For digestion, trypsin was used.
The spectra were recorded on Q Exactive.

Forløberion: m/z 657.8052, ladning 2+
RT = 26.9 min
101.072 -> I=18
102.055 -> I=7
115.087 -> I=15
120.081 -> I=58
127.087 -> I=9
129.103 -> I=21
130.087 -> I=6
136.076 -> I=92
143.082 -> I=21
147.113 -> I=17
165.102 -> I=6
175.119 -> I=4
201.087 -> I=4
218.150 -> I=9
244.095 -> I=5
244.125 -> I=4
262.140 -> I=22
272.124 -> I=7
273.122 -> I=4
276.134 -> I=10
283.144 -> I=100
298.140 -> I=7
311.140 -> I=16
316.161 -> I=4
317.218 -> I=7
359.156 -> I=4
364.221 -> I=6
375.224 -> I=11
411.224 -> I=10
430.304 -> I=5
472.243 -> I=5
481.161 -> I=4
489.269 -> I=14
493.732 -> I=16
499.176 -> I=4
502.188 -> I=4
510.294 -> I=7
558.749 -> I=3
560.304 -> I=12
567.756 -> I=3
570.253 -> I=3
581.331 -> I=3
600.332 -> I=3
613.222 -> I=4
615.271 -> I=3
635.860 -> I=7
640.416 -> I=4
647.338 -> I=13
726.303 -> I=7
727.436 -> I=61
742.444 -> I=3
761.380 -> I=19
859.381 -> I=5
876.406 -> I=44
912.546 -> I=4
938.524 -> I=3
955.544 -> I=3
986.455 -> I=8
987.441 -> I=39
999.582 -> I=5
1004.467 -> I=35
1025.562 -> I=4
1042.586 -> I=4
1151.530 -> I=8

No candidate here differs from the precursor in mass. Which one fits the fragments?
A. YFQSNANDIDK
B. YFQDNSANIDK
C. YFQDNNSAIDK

Answer: B
Matching b and y ions: 7 for A, 11 for B and 9 for C.

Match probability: 99%
Assignments:
101.072: immonium Q
120.081: immonium F
129.103: y1-H2O+
130.087: y1-NH3+
136.076: immonium Y
147.113: y1+
244.095: internal QD
262.140: y2+
273.122: internal NSA
276.134: internal FQ
283.144: a2+
311.140: b2+
375.224: y3+
472.243: y4-NH3+
489.269: y4+
493.732: y9-H2O++
560.304: y5+
567.756: y10-NH3++
647.338: y6+
761.380: y7+
859.381: y8-NH3+
876.406: y8+
986.455: y9-H2O+
987.441: y9-NH3+
1004.467: y9+
1151.530: y10+